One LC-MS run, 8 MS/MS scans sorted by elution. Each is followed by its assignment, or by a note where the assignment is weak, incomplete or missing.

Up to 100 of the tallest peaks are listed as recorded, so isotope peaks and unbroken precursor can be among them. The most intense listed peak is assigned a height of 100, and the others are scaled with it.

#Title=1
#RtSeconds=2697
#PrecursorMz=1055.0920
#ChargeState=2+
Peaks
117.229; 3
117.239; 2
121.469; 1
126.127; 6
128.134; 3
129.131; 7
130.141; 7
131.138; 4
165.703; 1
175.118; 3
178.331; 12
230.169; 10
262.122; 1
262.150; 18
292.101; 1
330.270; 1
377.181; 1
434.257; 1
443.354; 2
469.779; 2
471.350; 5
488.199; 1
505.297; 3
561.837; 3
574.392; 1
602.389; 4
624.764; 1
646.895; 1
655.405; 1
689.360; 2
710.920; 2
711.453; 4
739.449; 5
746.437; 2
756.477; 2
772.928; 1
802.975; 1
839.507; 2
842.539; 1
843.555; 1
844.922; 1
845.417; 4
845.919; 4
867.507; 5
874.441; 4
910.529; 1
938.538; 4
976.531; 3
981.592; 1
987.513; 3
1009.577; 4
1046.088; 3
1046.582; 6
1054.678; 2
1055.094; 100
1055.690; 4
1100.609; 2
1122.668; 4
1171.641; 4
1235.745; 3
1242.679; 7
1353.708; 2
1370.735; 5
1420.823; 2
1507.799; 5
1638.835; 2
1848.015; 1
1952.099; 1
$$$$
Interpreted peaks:
175.118	y1
262.150	y2
377.181	y3
689.360	y6
874.441	y8
987.513	y9
1100.609	y10
1171.641	y11
1242.679	y12
1370.735	y13
1507.799	y14
1638.835	y15
471.350	b2
602.389	b3
739.449	b4
867.507	b5
938.538	b6
1009.577	b7
1122.668	b8
561.837	b8^2
1235.745	b9
646.895	b10^2
1420.823	b11
710.920	b11^2
746.437	b12^2
802.975	b13^2
1848.015	b15
1353.708	y13-NH3
330.270	a1
443.354	a2
574.392	a3
711.453	a4
839.507	a5
981.592	a7
1046.088	prec-H2O^2
1046.582	prec-NH3^2
1055.094	prec^2
230.169	tag ion
126.127	reporter
128.134	reporter
129.131	reporter
130.141	reporter
131.138	reporter
Shortlist:
1) K(tmt)LMHQAALLGQALQDSR: almost certain
Error: -1.6 ppm | Bonds covered: 15 of 16 | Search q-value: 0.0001 | Protein: Thioredoxin reductase 1, cytoplasmic (TXNRD1, Q16881)

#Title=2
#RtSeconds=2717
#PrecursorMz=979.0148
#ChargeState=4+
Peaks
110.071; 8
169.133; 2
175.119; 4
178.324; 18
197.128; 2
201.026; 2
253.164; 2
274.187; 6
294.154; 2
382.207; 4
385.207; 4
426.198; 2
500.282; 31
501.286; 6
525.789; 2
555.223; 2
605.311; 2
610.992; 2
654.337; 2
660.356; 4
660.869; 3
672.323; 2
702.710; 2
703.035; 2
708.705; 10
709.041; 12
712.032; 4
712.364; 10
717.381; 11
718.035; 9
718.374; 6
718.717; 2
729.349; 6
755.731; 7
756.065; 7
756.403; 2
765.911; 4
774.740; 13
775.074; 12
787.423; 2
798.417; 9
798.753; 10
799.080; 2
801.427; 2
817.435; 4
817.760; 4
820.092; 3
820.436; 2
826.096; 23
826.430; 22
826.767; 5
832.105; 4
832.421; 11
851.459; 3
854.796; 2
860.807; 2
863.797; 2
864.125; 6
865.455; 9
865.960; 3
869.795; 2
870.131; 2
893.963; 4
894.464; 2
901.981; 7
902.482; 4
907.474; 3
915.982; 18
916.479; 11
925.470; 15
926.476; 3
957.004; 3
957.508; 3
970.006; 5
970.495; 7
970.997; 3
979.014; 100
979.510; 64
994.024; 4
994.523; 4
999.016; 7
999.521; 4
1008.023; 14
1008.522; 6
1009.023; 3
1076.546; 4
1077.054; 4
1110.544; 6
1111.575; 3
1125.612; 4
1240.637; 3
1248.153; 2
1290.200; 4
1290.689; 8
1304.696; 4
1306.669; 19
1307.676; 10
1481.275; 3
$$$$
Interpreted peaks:
175.119	y1
274.187	y2
500.282	y4
672.323	y6
729.349	y7
925.470	y9
1110.544	y11
605.311	y12^2
1306.669	y13
525.789	b11^2
660.356	b14^2
765.911	b16^2
801.427	b17^2
865.455	b18^2
915.982	b19^2
610.992	b19^3
1008.023	b21^2
1076.546	b22^2
718.035	b22^3
755.731	b23^3
774.740	b24^3
798.417	b25^3
832.105	b26^3
869.795	b27^3
787.423	y16-H2O^2
1240.637	y25-NH3^2
253.164	b2-NH3
382.207	b3-NH3
999.016	b21-H2O^2
979.014	prec^4
169.133	int PV-CO
197.128	int PV
426.198	int PVGGD
110.071	immonium H
501.286	y4 iso1
718.374	b22^3 iso1
756.065	b23^3 iso1
756.403	b23^3 iso2
775.074	b24^3 iso1
798.753	b25^3 iso1
799.080	b25^3 iso2
865.960	b18^2 iso1
870.131	b27^3 iso1
916.479	b19^2 iso1
926.476	y9 iso1
999.521	b21-H2O^2 iso1
1008.522	b21^2 iso1
1009.023	b21^2 iso2
1077.054	b22^2 iso1
1307.676	y13 iso1
Shortlist:
1) LREGAAPGAARPTAPNAQTPSHLGATLPVGQPVGGDPEVR: almost certain
Error: -1.4 ppm | Bonds covered: 21 of 39 | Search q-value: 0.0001 | Protein: SHC-transforming protein 1 (SHC1, P29353)

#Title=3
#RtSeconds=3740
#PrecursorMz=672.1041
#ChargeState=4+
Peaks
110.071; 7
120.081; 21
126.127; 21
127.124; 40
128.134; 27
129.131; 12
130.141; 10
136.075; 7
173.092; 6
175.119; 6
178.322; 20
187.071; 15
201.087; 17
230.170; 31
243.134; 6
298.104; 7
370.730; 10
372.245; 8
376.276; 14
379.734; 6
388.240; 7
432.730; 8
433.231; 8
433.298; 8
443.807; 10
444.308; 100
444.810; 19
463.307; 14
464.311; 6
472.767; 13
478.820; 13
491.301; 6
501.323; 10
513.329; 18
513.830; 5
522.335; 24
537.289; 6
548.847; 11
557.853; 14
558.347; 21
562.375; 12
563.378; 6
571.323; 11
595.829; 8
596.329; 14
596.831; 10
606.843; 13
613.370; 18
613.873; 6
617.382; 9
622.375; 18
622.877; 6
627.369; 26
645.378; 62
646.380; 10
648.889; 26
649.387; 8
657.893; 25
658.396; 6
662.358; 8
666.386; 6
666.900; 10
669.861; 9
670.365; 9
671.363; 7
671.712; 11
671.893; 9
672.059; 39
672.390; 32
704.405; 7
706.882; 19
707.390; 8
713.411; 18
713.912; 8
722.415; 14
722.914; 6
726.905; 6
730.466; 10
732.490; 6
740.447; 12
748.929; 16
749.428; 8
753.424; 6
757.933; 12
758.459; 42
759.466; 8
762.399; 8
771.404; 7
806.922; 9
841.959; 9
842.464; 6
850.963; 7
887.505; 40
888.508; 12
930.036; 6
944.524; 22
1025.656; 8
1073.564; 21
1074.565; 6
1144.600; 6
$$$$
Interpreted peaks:
376.276	y1
433.298	y2
444.308	y4^2
571.323	y6^2
606.843	y7^2
706.882	y9^2
771.404	y10^2
806.922	y11^2
388.240	b2
501.323	b3
558.347	b4
645.378	b5
758.459	b6
887.505	b7
944.524	b8
1073.564	b9
1144.600	b10
478.820	y5-H3PO4^2
522.335	y6-H3PO4^2
557.853	y7-H3PO4^2
622.375	y8-H3PO4^2
662.358	y8-H2O^2
657.893	y9-H3PO4^2
722.415	y10-H3PO4^2
762.399	y10-H2O^2
757.933	y11-H3PO4^2
850.963	y13-H3PO4^2
627.369	b5-H2O
740.447	b6-H2O
617.382	a5
730.466	a6
173.092	int EA-CO
187.071	int EG
201.087	int EA
243.134	int LE
230.170	tag ion
126.127	reporter
127.124	reporter
128.134	reporter
129.131	reporter
130.141	reporter
444.810	y4^2 iso1
622.877	y8-H3PO4^2 iso1
646.380	b5 iso1
658.396	y9-H3PO4^2 iso1
722.914	y10-H3PO4^2 iso1
759.466	b6 iso1
888.508	b7 iso1
1074.565	b9 iso1
Shortlist:
1) (tmt)-ASLGSLEGEAEAEASS(ph)PK(tmt)GK(tmt): almost certain
Error: -0.2 ppm | Bonds covered: 15 of 19 | Protein: Neuroblast differentiation-associated protein AHNAK (AHNAK, Q09666)

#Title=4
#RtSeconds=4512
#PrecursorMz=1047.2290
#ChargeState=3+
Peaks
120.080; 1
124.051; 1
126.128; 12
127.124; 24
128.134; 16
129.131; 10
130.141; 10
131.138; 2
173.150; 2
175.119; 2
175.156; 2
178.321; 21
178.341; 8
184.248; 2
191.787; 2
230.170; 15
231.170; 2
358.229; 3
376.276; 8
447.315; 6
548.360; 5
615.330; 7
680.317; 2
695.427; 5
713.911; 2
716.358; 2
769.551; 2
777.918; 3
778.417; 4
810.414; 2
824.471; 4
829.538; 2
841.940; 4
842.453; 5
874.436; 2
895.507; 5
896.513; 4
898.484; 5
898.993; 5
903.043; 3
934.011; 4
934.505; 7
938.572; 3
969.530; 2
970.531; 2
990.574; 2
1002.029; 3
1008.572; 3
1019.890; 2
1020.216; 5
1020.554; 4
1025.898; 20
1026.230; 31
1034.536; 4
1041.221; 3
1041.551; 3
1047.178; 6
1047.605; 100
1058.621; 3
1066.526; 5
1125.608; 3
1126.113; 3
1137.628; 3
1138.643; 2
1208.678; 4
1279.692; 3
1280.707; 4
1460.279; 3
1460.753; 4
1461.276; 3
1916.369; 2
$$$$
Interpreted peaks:
376.276	y1
447.315	y2
548.360	y3
695.427	y4
824.471	y5
895.507	y6
1008.572	y7
1137.628	y8
1208.678	y9
1279.692	y10
1125.608	y16^2
358.229	b1
615.330	b4
810.414	b10^2
874.436	b11^2
1002.029	b14^2
1066.526	b15^2
990.574	y7-H2O
1041.221	prec-H2O^3
120.080	immonium F
230.170	tag ion
126.128	reporter
127.124	reporter
128.134	reporter
129.131	reporter
130.141	reporter
131.138	reporter
896.513	y6 iso1
1041.551	prec-H2O^3 iso1
1126.113	y16^2 iso1
1280.707	y10 iso1
Shortlist:
1) (tmt)-QAADQM(ox)K(tmt)N(deam)QEQLAAELAEFTAK(tmt): less likely
2) (tmt)-QAADQM(ox)K(tmt)NQEQLAAELAEFTAK(tmt) isolated at M+1: less likely
3) (tmt)-QAADQM(ox)K(tmt)NQ(deam)EQLAAELAEFTAK(tmt): less likely
4) (tmt)-QAADQ(deam)M(ox)K(tmt)NQEQLAAELAEFTAK(tmt): less likely
A deamidated peptide is hard to tell from a heavier isotope of the unmodified one.
Protein: Radixin (RDX, P35241)

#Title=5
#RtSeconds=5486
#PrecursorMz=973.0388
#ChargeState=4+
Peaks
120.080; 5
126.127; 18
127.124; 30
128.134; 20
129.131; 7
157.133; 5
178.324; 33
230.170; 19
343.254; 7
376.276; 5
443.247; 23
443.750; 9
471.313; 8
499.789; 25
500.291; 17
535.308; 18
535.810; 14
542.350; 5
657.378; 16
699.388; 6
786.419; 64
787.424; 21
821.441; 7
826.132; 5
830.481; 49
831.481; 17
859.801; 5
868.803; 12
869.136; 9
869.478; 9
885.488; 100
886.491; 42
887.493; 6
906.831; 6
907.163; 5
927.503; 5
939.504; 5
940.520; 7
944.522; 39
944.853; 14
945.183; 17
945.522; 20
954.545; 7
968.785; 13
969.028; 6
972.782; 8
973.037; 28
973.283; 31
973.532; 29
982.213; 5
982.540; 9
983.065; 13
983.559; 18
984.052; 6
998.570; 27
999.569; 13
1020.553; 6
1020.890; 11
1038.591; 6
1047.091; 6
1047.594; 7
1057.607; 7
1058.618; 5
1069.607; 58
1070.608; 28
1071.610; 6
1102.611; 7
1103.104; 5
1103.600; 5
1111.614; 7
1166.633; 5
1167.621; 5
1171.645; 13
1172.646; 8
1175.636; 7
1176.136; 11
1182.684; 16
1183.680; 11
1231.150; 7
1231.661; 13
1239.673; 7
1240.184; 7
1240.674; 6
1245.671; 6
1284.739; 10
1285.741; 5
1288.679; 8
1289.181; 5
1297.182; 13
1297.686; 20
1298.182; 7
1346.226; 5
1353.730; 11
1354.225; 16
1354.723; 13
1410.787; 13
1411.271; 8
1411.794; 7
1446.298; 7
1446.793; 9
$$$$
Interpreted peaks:
830.481	y5
944.522	y6
1057.607	y7
1171.645	y8
1284.739	y9
954.545	y12^2
983.065	y13^2
1047.091	y14^2
1175.636	y16^2
1239.673	y17^2
1297.182	y18^2
1353.730	y19^2
940.520	y20^3
343.254	b1
471.313	b2
542.350	b3
657.378	b4
786.419	b5
885.488	b6
998.570	b7
1069.607	b8
1182.684	b9
1410.787	b11
868.803	b19^3
982.213	b22^3
927.503	y6-NH3
1038.591	y14-NH3^2
1102.611	y15-NH3^2
1166.633	y16-H2O^2
1231.150	y17-NH3^2
1288.679	y18-NH3^2
972.782	prec^4
699.388	int PK(tmt)DE
230.170	tag ion
126.127	reporter
127.124	reporter
128.134	reporter
129.131	reporter
787.424	b5 iso1
831.481	y5 iso1
869.136	b19^3 iso1
869.478	b19^3 iso2
886.491	b6 iso1
887.493	b6 iso2
945.522	y6 iso1
973.037	prec^4 iso1
973.283	prec^4 iso2
973.532	prec^4 iso3
982.540	b22^3 iso1
983.559	y13^2 iso1
984.052	y13^2 iso2
999.569	b7 iso1
1047.594	y14^2 iso1
1058.618	y7 iso1
1070.608	b8 iso1
1071.610	b8 iso2
1103.104	y15-NH3^2 iso1
1103.600	y15-NH3^2 iso2
1172.646	y8 iso1
1176.136	y16^2 iso1
1183.680	b9 iso1
1231.661	y17-NH3^2 iso1
1240.184	y17^2 iso1
1285.741	y9 iso1
1289.181	y18-NH3^2 iso1
1297.686	y18^2 iso1
1298.182	y18^2 iso2
1354.225	y19^2 iso1
1354.723	y19^2 iso2
1411.794	b11 iso1
Shortlist:
1) (tmt)-IQADEVIAILDQEQQGK(tmt)HELNINPK(tmt)DEL isolated at M+1: almost certain
Bonds covered: 20 of 27 | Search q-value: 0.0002 | Protein: Prolyl 3-hydroxylase 2 (P3H2, Q8IVL5)

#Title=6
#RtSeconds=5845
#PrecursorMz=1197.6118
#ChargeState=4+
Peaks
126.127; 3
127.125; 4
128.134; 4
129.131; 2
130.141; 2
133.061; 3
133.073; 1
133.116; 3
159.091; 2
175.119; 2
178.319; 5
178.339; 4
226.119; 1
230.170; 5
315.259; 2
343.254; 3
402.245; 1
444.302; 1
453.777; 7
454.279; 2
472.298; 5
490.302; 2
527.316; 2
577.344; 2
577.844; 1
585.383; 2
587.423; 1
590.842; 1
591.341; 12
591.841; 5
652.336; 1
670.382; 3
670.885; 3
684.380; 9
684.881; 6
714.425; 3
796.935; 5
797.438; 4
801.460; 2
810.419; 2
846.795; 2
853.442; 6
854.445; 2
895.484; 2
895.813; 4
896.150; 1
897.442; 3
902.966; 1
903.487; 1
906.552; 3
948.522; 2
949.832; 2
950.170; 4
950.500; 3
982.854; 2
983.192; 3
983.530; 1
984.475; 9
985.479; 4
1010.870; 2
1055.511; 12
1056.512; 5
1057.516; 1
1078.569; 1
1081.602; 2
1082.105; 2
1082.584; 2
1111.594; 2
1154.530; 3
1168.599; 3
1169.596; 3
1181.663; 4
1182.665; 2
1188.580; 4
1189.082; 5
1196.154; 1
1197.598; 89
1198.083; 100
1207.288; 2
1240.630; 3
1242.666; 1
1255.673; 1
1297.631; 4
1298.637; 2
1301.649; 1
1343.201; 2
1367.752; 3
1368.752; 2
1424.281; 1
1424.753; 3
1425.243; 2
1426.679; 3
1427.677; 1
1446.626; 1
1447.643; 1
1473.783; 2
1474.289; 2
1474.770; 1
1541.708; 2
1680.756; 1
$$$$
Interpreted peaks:
175.119	y1
402.245	y3
652.336	y5
810.419	y7
897.442	y8
984.475	y9
1055.511	y10
1168.599	y11
1297.631	y12
1426.679	y13
587.423	b1
906.552	b4
453.777	b4^2
527.316	b5^2
1181.663	b6
591.341	b6^2
1367.752	b7
684.380	b7^2
796.935	b9^2
902.966	b11^2
1081.602	b12^2
895.484	b16^3
949.832	b17^3
1473.783	b18^2
982.854	b18^3
226.119	int PQ
159.091	immonium W
230.170	tag ion
126.127	reporter
127.125	reporter
128.134	reporter
129.131	reporter
130.141	reporter
454.279	b4^2 iso1
591.841	b6^2 iso1
684.881	b7^2 iso1
797.438	b9^2 iso1
895.813	b16^3 iso1
896.150	b16^3 iso2
950.170	b17^3 iso1
950.500	b17^3 iso2
983.192	b18^3 iso1
983.530	b18^3 iso2
985.479	y9 iso1
1056.512	y10 iso1
1057.516	y10 iso2
1082.105	b12^2 iso1
1169.596	y11 iso1
1182.665	b6 iso1
1298.637	y12 iso1
1368.752	b7 iso1
1427.677	y13 iso1
1474.289	b18^2 iso1
Shortlist:
1) (tmt)-K(tmt)GFDFQWPQPDK(tmt)PMFFYVTQGQEEIASSGTSYLNR isolated at M+1: almost certain
Bonds covered: 21 of 34 | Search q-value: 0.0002 | Protein: Regulator of nonsense transcripts 1 (UPF1, Q92900)

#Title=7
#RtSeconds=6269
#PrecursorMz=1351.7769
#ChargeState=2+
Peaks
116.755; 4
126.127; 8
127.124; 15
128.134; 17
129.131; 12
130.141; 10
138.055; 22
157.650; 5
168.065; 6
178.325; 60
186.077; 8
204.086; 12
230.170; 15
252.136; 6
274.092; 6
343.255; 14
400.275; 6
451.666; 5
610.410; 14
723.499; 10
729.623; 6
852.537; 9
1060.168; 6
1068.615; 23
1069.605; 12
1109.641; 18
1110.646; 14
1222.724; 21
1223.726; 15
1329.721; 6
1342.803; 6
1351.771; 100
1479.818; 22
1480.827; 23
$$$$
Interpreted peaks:
1068.615	y11
1479.818	y15
343.255	b1
400.275	b2
610.410	b4
723.499	b5
852.537	b6
1109.641	b8
1222.724	b9
230.170	tag ion
126.127	reporter
127.124	reporter
128.134	reporter
129.131	reporter
130.141	reporter
1110.646	b8 iso1
1223.726	b9 iso1
1480.827	y15 iso1
Shortlist:
1) (tmt)-LGPLLEQEIPQSVPGVQTLLGAGR isolated at M+1: highly likely
Bonds covered: 8 of 23 | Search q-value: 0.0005 | Protein: PH-interacting protein (PHIP, Q8WWQ0)

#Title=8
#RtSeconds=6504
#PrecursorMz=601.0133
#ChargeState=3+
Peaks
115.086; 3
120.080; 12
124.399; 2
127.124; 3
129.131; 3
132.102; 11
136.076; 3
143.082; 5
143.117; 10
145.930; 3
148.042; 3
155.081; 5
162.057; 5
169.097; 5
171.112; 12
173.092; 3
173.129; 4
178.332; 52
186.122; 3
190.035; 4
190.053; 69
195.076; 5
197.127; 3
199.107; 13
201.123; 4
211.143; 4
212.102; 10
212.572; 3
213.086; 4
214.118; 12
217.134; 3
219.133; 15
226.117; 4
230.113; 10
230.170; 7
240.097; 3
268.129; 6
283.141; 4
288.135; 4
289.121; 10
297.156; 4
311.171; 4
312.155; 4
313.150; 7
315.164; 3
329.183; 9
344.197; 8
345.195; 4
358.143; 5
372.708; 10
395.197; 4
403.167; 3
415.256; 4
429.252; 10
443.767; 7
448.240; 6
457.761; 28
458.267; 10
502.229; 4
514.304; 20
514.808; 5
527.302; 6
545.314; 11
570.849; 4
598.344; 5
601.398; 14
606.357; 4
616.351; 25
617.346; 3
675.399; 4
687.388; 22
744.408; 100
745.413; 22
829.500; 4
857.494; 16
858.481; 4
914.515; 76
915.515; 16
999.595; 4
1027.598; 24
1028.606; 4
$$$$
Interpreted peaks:
132.102	y1
219.133	y2
448.240	y4
345.195	b1
545.314	b3
616.351	b4
687.388	b5
744.408	b6
857.494	b7
914.515	b8
1027.598	b9
201.123	y2-H2O
329.183	y3-H2O
527.302	b3-H2O
598.344	b4-H2O
829.500	a7
115.086	int AA-CO
143.082	int AA
143.117	int GI-CO
155.081	int AT-H2O
171.112	int GI
173.092	int AT
212.102	int TQ-H2O
214.118	int AAA
230.113	int TQ
315.164	int AAAT
230.170	tag ion
127.124	reporter
129.131	reporter
745.413	b6 iso1
915.515	b8 iso1
1028.606	b9 iso1
Shortlist:
1) (tmt)-DLSAAGIGLLAAATQSL: almost certain
Error: -0.8 ppm | Bonds covered: 11 of 16 | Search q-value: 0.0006 | Protein: Matrin-3 (MATR3, P43243) | Specificity: one end was not made by the enzyme

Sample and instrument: Taxon: Homo sapiens. Conditions of this sample: material: cultured cells. For digestion, trypsin was used. MS instrument: Orbitrap Fusion Lumos | fragmentation: HCD.